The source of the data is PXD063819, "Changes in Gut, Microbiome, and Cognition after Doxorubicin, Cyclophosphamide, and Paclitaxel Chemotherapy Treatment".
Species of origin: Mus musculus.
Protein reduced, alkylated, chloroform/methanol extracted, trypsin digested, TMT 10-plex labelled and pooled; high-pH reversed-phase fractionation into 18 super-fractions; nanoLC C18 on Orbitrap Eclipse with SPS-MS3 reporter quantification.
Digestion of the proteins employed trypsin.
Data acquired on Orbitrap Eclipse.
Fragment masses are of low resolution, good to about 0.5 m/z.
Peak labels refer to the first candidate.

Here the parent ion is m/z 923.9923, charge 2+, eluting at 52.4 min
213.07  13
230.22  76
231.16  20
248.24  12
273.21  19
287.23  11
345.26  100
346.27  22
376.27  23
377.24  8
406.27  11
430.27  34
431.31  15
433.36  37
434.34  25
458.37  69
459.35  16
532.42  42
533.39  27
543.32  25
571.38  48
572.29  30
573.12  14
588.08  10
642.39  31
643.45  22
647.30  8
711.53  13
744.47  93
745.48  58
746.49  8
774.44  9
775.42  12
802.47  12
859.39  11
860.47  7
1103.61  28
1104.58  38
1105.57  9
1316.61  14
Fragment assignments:
y1 +K(+229.16) 376.27
y2 +G 433.36
y3 +V 532.42
y4 +D 647.30
y5 +P 744.47
y6 +D 859.39
b1 +(+229.16)-D 345.26
b2 +L 458.37
b3 +L 571.38
b4 +A 642.39
b5 +C(+57.02) 802.47
b7 +WD 1103.61
a3 543.32
a5 774.44
a2 or y6^2 430.27
y1 M+1 377.24
b2 M+1 459.35
y5 M+1 745.48
y6 M+1 860.47
Candidates, best first: {"(+229.16)-DLLAC(+57.02)WDPDVGK(+229.16)": 0.99}
Modified residues: a TMT 6/10/11-plex tag on the N-terminus, carbamidomethylation on C5 and a TMT 6/10/11-plex tag on K12
Precursor mass error: -0.0 ppm
Matched intensity: 61%
Order not shown by the fragments: none